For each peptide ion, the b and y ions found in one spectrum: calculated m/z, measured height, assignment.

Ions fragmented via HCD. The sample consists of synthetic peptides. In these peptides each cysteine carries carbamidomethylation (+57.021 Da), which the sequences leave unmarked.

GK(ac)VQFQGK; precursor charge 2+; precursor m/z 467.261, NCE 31
BEGIN PEAKS
(147.113 5%) [y_1]
(204.134 20%) [y_2]
(228.134 100%) [b_2]
(327.203 11%) [b_3]
(332.193 18%) [y_3]
(438.751 3%) [y_7²⁺]
(455.261 1%) [b_4]
(479.261 31%) [y_4]
(602.330 1%) [b_5]
(607.320 27%) [y_5]
(706.388 73%) [y_6]
END PEAKS

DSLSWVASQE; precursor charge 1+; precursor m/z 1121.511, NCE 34
BEGIN PEAKS
(148.060 2%) [y_1]
(203.066 28%) [b_2]
(276.119 40%) [y_2]
(316.150 47%) [b_3]
(363.151 42%) [y_3]
(403.182 100%) [b_4]
(434.188 21%) [y_4]
(533.257 17%) [y_5]
(589.262 34%) [b_5]
(688.330 26%) [b_6]
(719.336 6%) [y_6]
(759.367 8%) [b_7]
END PEAKS

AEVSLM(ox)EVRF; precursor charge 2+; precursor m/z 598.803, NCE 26
BEGIN PEAKS
(166.086 3%) [y_1]
(201.087 78%) [b_2]
(300.155 20%) [b_3]
(322.187 22%) [y_2]
(349.171 2%) [y_5²⁺]
(387.187 9%) [b_4]
(405.713 8%) [y_6²⁺]
(421.256 8%) [y_3]
(449.229 8%) [y_7²⁺]
(498.763 51%) [y_8²⁺]
(500.271 3%) [b_5]
(516.263 9%) [b_9²⁺]
(550.298 14%) [y_4]
(563.284 3%) [y_9²⁺]
(647.307 3%) [b_6]
(697.334 38%) [y_5]
(776.349 3%) [b_7]
(810.418 26%) [y_6]
(875.418 3%) [b_8]
(897.450 100%) [y_7]
(996.518 42%) [y_8]
(1031.519 2%) [b_9]
END PEAKS

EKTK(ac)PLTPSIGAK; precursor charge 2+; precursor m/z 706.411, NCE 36
BEGIN PEAKS
(147.113 9%) [y_1]
(218.150 5%) [y_2]
(258.145 11%) [b_2]
(275.171 18%) [y_3]
(359.193 10%) [b_3]
(388.255 9%) [y_4]
(442.266 2%) [y_9²⁺]
(475.287 4%) [y_5]
(527.319 3%) [y_10²⁺]
(529.298 8%) [b_4]
(569.329 1%) [b_10²⁺]
(572.340 72%) [y_6]
(641.890 4%) [y_12²⁺]
(673.388 22%) [y_7]
(786.472 8%) [y_8]
(840.483 2%) [b_7]
(883.525 100%) [y_9]
(1053.630 10%) [y_10]
(1154.678 8%) [y_11]
END PEAKS

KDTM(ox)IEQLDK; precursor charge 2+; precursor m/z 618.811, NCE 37
BEGIN PEAKS
(147.113 91%) [y_1]
(244.129 61%) [b_2]
(262.140 100%) [y_2]
(345.177 9%) [b_3]
(375.224 35%) [y_3]
(503.282 19%) [y_4]
(605.296 28%) [b_5]
(632.325 44%) [y_5]
(734.339 31%) [b_6]
(745.409 33%) [y_6]
(862.398 33%) [b_7]
(892.444 13%) [y_7]
(993.492 19%) [y_8]
(1090.509 11%) [b_9]
END PEAKS

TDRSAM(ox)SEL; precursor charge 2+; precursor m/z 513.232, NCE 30
BEGIN PEAKS
(132.102 54%) [y_1]
(217.082 63%) [b_2]
(261.145 7%) [y_2]
(339.647 22%) [b_6²⁺]
(348.177 9%) [y_3]
(373.183 9%) [b_3]
(383.163 26%) [b_7²⁺]
(447.685 20%) [b_8²⁺]
(460.215 4%) [b_4]
(495.212 10%) [y_4]
(531.252 29%) [b_5]
(678.288 100%) [b_6]
(765.320 63%) [b_7]
(809.382 5%) [y_7]
(894.362 82%) [b_8]
END PEAKS

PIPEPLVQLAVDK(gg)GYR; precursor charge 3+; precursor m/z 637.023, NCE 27
BEGIN PEAKS
(175.119 3%) [y_1]
(211.144 29%) [b_2]
(319.174 1%) [y_4²⁺]
(338.182 1%) [y_2]
(376.688 2%) [y_5²⁺]
(395.204 6%) [y_3]
(426.222 4%) [y_6²⁺]
(437.239 7%) [b_4]
(461.741 4%) [y_7²⁺]
(518.283 2%) [y_8²⁺]
(582.312 1%) [y_9²⁺]
(631.846 1%) [y_10²⁺]
(637.342 28%) [y_4]
(647.376 7%) [b_6]
(736.915 54%) [y_12²⁺]
(746.445 5%) [b_7]
(752.369 16%) [y_5]
(801.436 2%) [y_13²⁺]
(849.962 100%) [y_14²⁺]
(851.437 20%) [y_6]
(874.503 8%) [b_8]
(906.504 2%) [y_15²⁺]
(922.474 24%) [y_7]
(1035.558 12%) [y_8]
(1058.625 2%) [b_10]
(1163.617 9%) [y_9]
(1262.685 3%) [y_10]
(1472.822 3%) [y_12]
END PEAKS

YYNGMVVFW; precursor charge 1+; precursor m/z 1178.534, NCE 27
BEGIN PEAKS
(205.097 11%) [y_1]
(327.134 21%) [b_2]
(352.166 57%) [y_2]
(441.177 19%) [b_3]
(498.198 40%) [b_4]
(550.302 12%) [y_4]
(629.239 66%) [b_5]
(728.307 100%) [b_6]
(827.376 47%) [b_7]
(974.444 26%) [b_8]
END PEAKS

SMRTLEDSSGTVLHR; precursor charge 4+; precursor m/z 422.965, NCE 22
BEGIN PEAKS
(175.119 10%) [y_1]
(213.135 2%) [y_3²⁺]
(219.080 7%) [b_2]
(238.618 4%) [b_4²⁺]
(262.669 6%) [y_4²⁺]
(286.159 13%) [y_8³⁺]
(295.160 12%) [b_5²⁺]
(312.178 19%) [y_2]
(313.193 7%) [y_5²⁺]
(324.502 6%) [y_9³⁺]
(341.703 25%) [y_6²⁺]
(359.681 24%) [b_6²⁺]
(367.516 1%) [y_10³⁺]
(375.181 6%) [b_3]
(385.219 50%) [y_7²⁺]
(405.211 2%) [y_11³⁺]
(417.195 9%) [b_7²⁺]
(425.262 40%) [y_3]
(428.735 55%) [y_8²⁺]
(460.711 7%) [b_8²⁺]
(476.229 18%) [b_4]
(486.249 100%) [y_9²⁺]
(490.927 47%) [y_13³⁺]
(504.227 5%) [b_9²⁺]
(524.330 16%) [y_4]
(534.607 25%) [y_14³⁺]
(550.770 48%) [y_10²⁺]
(589.313 52%) [b_5]
(625.378 8%) [y_5]
(682.399 15%) [y_6]
(718.355 16%) [b_6]
(769.432 8%) [y_7]
(833.382 11%) [b_7]
(856.464 1%) [y_8]
(920.414 1%) [b_8]
END PEAKS

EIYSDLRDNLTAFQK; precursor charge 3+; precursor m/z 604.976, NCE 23
BEGIN PEAKS
(147.113 1%) [y_1]
(243.134 12%) [b_2]
(275.171 2%) [y_2]
(297.666 3%) [y_5²⁺]
(354.208 1%) [y_6²⁺]
(406.197 1%) [b_3]
(422.240 3%) [y_3]
(493.277 9%) [y_4]
(546.793 10%) [y_9²⁺]
(594.325 23%) [y_5]
(603.336 26%) [y_10²⁺]
(660.849 29%) [y_11²⁺]
(696.344 6%) [b_12²⁺]
(704.365 79%) [y_12²⁺]
(707.409 2%) [y_6]
(785.897 100%) [y_13²⁺]
(842.439 2%) [y_14²⁺]
(936.479 1%) [y_8]
END PEAKS

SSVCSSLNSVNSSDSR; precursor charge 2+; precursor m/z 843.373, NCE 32
BEGIN PEAKS
(175.071 14%) [b_2]
(175.119 12%) [y_1]
(262.151 72%) [y_2]
(274.140 13%) [b_3]
(377.178 9%) [y_3]
(434.170 12%) [b_4]
(464.210 14%) [y_4]
(521.202 3%) [b_5]
(551.242 28%) [y_5]
(665.285 74%) [y_6]
(706.807 3%) [y_13²⁺]
(721.319 2%) [b_7]
(764.353 33%) [y_7]
(851.385 62%) [y_8]
(922.393 2%) [b_9]
(965.428 100%) [y_9]
(1078.512 50%) [y_10]
(1165.544 56%) [y_11]
(1252.576 73%) [y_12]
(1412.607 40%) [y_13]
(1511.675 3%) [y_14]
END PEAKS

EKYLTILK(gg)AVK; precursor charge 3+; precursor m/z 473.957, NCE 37
BEGIN PEAKS
(147.113 45%) [y_1]
(246.181 26%) [y_2]
(258.145 17%) [b_2]
(317.218 53%) [y_3]
(336.724 7%) [y_5²⁺]
(421.208 21%) [b_3]
(534.292 18%) [b_4]
(559.356 100%) [y_4]
(635.340 17%) [b_5]
(672.440 88%) [y_5]
(748.424 9%) [b_6]
(785.524 16%) [y_6]
(886.572 7%) [y_7]
END PEAKS

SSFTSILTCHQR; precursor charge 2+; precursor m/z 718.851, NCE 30
BEGIN PEAKS
(175.071 6%) [b_2]
(175.119 10%) [y_1]
(303.178 12%) [y_2]
(322.140 8%) [b_3]
(407.703 3%) [y_6²⁺]
(423.187 11%) [b_4]
(440.236 11%) [y_3]
(464.245 4%) [y_7²⁺]
(507.761 13%) [y_8²⁺]
(510.219 6%) [b_5]
(558.285 25%) [y_9²⁺]
(600.267 19%) [y_4]
(623.304 6%) [b_6]
(631.819 20%) [y_10²⁺]
(675.335 6%) [y_11²⁺]
(701.315 68%) [y_5]
(814.399 100%) [y_6]
(927.483 34%) [y_7]
(997.466 3%) [b_9]
(1014.515 56%) [y_8]
(1115.563 32%) [y_9]
(1134.525 2%) [b_10]
(1262.631 5%) [y_10]
END PEAKS

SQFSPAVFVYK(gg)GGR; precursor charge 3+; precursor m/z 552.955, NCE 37
BEGIN PEAKS
(175.119 11%) [y_1]
(216.098 52%) [b_2]
(232.140 4%) [y_2]
(289.162 33%) [y_3]
(347.685 7%) [y_5²⁺]
(363.166 9%) [b_3]
(397.219 2%) [y_6²⁺]
(450.198 5%) [b_4]
(470.754 2%) [y_7²⁺]
(531.300 34%) [y_4]
(604.333 7%) [y_10²⁺]
(618.288 6%) [b_6]
(694.363 100%) [y_5]
(717.357 6%) [b_7]
(793.432 62%) [y_6]
(864.425 2%) [b_8]
(940.500 92%) [y_7]
(1039.568 30%) [y_8]
(1110.605 18%) [y_9]
(1207.658 9%) [y_10]
END PEAKS